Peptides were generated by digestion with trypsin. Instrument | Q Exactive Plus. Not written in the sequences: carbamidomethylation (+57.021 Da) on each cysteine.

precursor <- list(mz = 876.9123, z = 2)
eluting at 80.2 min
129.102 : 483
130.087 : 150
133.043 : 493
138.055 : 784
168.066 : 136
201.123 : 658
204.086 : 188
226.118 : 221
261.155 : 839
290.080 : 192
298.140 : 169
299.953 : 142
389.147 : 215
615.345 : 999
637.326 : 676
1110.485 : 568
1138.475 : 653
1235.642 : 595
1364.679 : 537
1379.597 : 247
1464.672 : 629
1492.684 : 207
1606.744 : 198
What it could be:
- DICEGQVNSLPGSINK plus a sodium ion in place of a proton (+21.982 Da), site not determined	0.40
- another sequence or form	0.60
Peak identities: 129.102 (y(1)-H2O), 130.087 (y(1)-NH3), 133.043 (imm(C(cam))), 201.123 (a(2)), 261.155 (y(2)), 389.147 (b(3)), 615.345 (y(6)), 1110.485 (a(10)), 1138.475 (b(10)), 1364.679 (y(13)), 1379.597 (b(13)), 1464.672 (a(14)), 1492.684 (b(14)), 1606.744 (b(15))